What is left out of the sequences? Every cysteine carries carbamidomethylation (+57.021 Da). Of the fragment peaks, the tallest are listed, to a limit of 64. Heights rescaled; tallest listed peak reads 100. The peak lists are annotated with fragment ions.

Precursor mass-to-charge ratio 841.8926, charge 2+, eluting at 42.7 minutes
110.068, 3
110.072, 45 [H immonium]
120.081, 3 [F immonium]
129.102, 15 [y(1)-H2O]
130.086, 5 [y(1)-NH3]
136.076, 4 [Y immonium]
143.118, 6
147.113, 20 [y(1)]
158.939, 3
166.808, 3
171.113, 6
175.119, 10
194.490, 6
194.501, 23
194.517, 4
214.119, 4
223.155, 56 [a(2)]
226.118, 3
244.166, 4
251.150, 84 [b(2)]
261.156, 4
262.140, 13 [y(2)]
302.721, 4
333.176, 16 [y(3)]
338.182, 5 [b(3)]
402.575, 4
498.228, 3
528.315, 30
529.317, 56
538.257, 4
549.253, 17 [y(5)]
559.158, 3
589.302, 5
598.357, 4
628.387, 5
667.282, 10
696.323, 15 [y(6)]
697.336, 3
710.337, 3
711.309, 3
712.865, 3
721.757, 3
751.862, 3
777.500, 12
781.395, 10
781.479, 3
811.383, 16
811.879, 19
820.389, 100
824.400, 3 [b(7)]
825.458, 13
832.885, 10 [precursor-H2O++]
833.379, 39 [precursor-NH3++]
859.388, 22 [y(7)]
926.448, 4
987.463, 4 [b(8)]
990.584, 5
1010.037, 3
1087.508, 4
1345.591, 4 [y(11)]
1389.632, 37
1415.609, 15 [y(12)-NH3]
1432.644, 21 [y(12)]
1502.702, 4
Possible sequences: {"HLSSQ[Deamidated]NRYFSEADK": "75%", "HLSSQN[Deamidated]RYFSEADK": "25%"}
Protein's organism: Homo sapiens

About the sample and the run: Source species: Homo sapiens. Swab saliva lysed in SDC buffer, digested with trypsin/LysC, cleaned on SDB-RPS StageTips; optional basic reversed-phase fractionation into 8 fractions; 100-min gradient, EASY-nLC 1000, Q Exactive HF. enzyme=trypsin. Note that fragmentation was by HCD.